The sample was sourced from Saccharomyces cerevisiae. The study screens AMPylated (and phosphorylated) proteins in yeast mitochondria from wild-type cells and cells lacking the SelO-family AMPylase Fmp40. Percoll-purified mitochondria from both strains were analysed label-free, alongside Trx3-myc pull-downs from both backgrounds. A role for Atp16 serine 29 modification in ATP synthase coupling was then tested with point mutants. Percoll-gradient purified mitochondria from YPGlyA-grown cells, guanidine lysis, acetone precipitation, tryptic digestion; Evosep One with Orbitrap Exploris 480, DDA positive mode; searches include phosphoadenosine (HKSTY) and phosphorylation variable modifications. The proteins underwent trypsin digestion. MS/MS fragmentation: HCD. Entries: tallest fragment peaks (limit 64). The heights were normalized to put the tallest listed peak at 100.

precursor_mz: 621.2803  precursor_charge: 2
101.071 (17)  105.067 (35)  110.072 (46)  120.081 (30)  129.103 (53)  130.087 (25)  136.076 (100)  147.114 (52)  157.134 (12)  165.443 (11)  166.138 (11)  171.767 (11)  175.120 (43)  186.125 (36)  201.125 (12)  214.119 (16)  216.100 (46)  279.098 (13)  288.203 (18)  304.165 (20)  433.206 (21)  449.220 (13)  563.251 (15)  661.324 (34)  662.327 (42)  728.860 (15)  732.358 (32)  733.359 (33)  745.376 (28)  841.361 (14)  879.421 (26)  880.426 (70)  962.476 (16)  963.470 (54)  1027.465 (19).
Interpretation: SQM[Oxidation]FALDEER
Assignment confidence: 0.99
PTMs: oxidation on M3
Bond coverage: 7 of 9
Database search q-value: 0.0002
From protein: Protein AFG1 (AFG1, P32317)
Location: 476-485
Neutral mass: 1240.546 Da
Order not shown by the fragments: S1-Q2, L6-D7
Fragment ions: b2 216.100; y1 175.120; y5 661.324; y6 732.358; imm(F) 120.081; y7 879.421; y3 433.206; y2 304.165; imm(Q) 101.071